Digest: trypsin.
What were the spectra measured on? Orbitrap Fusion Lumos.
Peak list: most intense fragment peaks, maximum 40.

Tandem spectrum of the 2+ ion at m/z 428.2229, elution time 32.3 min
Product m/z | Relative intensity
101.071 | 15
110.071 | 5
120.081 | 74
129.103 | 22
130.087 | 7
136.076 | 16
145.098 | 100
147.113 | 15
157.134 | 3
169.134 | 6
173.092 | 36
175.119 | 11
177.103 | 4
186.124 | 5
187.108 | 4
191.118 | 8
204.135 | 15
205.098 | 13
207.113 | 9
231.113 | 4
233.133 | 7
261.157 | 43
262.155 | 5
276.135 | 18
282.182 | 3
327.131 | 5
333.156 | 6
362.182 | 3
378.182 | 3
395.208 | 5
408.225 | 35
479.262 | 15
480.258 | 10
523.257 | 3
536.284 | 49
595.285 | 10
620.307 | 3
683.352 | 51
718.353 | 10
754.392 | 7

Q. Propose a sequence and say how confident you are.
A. TAFGAFGGK
Estimated probability: 99%
Next best: none

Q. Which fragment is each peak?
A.
mz,ion
147.113,y(1)
204.135,y(2)
261.157,y(3)
408.225,y(4)
479.262,y(5)
536.284,y(6)
683.352,y(7)
754.392,y(8)
173.092,b(2)
595.285,b(6)
129.103,y(1)-H2O
130.087,y(1)-NH3
186.124,y(2)-H2O
187.108,y(2)-NH3
145.098,a(2)
177.103,internal FG-CO
205.098,internal FG
276.135,internal AFG
333.156,internal GAFG
120.081,immonium F

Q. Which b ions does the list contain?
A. b2 and b6.